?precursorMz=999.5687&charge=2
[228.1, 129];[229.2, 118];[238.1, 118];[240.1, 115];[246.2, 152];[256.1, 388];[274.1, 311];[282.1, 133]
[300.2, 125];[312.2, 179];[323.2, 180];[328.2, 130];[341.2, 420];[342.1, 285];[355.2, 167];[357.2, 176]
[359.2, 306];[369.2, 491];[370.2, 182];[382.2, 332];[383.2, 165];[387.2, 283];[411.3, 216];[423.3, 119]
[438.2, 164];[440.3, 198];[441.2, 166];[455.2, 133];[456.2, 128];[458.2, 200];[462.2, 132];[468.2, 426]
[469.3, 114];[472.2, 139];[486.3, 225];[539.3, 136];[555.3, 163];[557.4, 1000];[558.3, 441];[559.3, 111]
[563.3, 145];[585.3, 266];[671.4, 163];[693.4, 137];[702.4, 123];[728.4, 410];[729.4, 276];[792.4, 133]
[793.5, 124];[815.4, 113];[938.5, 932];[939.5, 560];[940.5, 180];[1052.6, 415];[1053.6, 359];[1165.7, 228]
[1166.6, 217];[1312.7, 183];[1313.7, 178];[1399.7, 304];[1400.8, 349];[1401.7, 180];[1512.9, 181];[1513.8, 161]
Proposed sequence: EGSIVISFLNPLGNPTIVK (prob. 99%)
Mods: none
Chemical formula: C92H152N22O27
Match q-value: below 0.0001
Protein match: NAD(P) transhydrogenase subunit alpha part 1 (Tery_4705, Q10VQ6)
Location: 87-105
Taxon: Trichodesmium erythraeum
Observed mass: 1997.123 Da
Fragment assignments:
246.2 → y(2) +VK
359.2 → y(3) +I
557.4 → y(5) +PT
671.4 → y(6) +N
728.4 → y(7) +G
938.5 → y(9) +PL
1052.6 → y(10) +N
1165.7 → y(11) +L
1312.7 → y(12) +F
1399.7 → y(13) +S
1512.9 → y(14) +I
274.1 → b(3) +EGS
387.2 → b(4) +I
486.3 → b(5) +V
228.1 → y(2)-H2O
341.2 → y(3)-H2O
539.3 → y(5)-H2O
256.1 → b(3)-H2O
369.2 → b(4)-H2O
468.2 → b(5)-H2O
815.4 → b(8)-H2O
458.2 → a(5)
469.3 → b(5)-H2O iso1
558.3 → y(5) iso1
939.5 → y(9) iso1
1313.7 → y(12) iso1
1513.8 → y(14) iso1

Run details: The sample was sourced from Trichodesmium erythraeum IMS101. Sample details: strain: IMS101. Proteolytic enzyme: trypsin. For these measurements the instrument was Orbitrap Fusion. Expect fragment mass errors of up to 0.5 m/z.